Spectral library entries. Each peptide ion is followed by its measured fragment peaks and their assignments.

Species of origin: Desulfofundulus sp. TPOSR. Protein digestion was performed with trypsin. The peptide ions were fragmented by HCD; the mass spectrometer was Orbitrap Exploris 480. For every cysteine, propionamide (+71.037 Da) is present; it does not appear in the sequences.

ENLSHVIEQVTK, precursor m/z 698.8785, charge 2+
110.072 203 imm(H)
129.103 396 y1-H2O
130.087 154 y1-NH3
147.113 367 y1
201.088 263
226.083 193 b2-H2O
230.151 135 y2-H2O
244.094 495 b2
248.162 672 y2
353.185 135
357.179 145 b3
475.290 159 y4
477.276 369 y8^2+
520.792 264 y9^2+
563.259 277 b5-H2O
577.333 197 y10^2+
581.269 244 b5
604.333 273 y5
634.351 173 y11^2+
639.838 142
680.338 344 b6
681.354 199
689.873 999 prec-H2O^2+
717.419 578 y6
723.486 255
724.485 616
775.413 181 b7-H2O
793.421 335 b7
816.486 533 y7
882.556 267
883.557 325
922.469 246 b8
953.558 687
954.581 501
1032.518 152 b9-H2O
1040.578 513 y9
1050.528 383 b9
1081.650 148
1082.651 254
1149.597 269 b10
Certainty: secure

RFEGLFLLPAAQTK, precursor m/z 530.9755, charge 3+
102.056 41 imm(E)
120.081 309 imm(F)
129.103 99 y1-H2O
136.077 121
155.082 42
169.098 49 internal PA
173.093 43
240.136 42 internal PAA
248.162 52 y2
303.180 51
308.178 338 y6^2+
359.198 40 y3-NH3
368.195 106 internal PAAQ
376.217 49 y3
414.211 47
429.171 59
447.257 73 y4
472.183 37
492.188 43
501.201 49
501.706 60
518.297 123 y5
558.243 54
558.737 37
597.335 71 y6-H2O
603.328 275 b5
615.221 49
615.348 999 y6
630.269 47
639.767 57
722.403 89 a6
728.433 58 y7
735.386 111
736.075 43
750.396 633 b6
771.446 61
835.490 197 a7
863.480 500 b7
948.565 91
976.575 86
Certainty: secure

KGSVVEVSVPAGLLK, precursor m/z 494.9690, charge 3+
102.056 71 imm(E)
104.053 292
129.103 136 y1-H2O
147.114 118 y1
158.100 163
169.099 73 b2-NH3
187.109 73
203.122 962
226.120 79 internal PAG
231.117 328
246.184 82
299.702 336 y6^2+
311.210 124
329.683 94
332.165 94
339.206 173 internal PAGL
384.719 64 b8-H2O^2+
413.184 117
430.306 62 y4
452.290 96 internal PAGLL
471.297 155 b5
501.345 102 y5
512.256 92
514.230 129
561.307 105
598.395 999 y6
600.331 320 b6
601.341 113
613.299 88
658.358 518
697.464 67 y7
699.403 125 b7
715.377 66
741.395 95
759.407 806
768.429 314 b8-H2O
784.497 129 y8
786.437 208 b8
802.433 64
858.480 182
Certainty: secure

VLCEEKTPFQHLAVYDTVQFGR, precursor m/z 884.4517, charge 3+
110.072 484 imm(H)
120.082 196 imm(F)
129.103 253
147.059 241
185.166 383 a2
213.161 221 b2
239.116 216
251.105 270
642.804 178
678.344 185
692.344 282 b11^2+
703.354 184 y12^2+
707.382 286 y6
734.887 188
748.887 207 b12^2+
784.402 165 b13^2+
784.922 244
813.746 145
814.067 324
822.413 308 y7
833.933 136 b14^2+
851.435 135
866.486 134
879.122 212
889.452 220 y15^2+
889.962 292 y15^2+ isotope
899.811 169
939.980 148 y16^2+
985.473 599 y8
986.491 318
995.055 141
1051.599 145
1084.549 356 y9
1133.076 215 y19^2+
1155.590 999 y10
1207.170 454
1220.085 200 y20^2+
1220.596 415 y20^2+ isotope
1246.615 194 b10
1268.669 408 y11
Certainty: secure